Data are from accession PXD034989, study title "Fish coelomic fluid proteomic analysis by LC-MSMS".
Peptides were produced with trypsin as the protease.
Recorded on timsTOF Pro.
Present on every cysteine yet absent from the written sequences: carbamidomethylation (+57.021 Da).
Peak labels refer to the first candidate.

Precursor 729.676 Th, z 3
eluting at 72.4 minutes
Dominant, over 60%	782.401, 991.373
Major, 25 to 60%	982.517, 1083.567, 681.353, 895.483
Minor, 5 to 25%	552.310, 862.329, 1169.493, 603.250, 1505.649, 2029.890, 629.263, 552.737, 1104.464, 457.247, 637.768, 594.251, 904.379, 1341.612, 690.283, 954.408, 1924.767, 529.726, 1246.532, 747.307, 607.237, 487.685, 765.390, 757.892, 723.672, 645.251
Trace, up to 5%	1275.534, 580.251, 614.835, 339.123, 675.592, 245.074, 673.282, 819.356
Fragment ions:
y4: 552.31
y5: 681.35
y6: 782.40
y7: 895.48
y8: 982.52
y9: 1083.57
b5: 603.25
b6: 690.28
b7: 747.31
b8: 862.33
b9: 991.37
b10: 1104.46
b10²⁺: 552.74
b11-H2O²⁺: 594.25
b12-H2O²⁺: 637.77
p-H2O³⁺: 723.67
internal-DE: 245.07
Possible peptides:
1. YHSSQSGDELTSLTEYLTR (near certain)
Modifications: none
Matched intensity: 72%
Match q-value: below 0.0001
Measured neutral mass: 2186.006 Da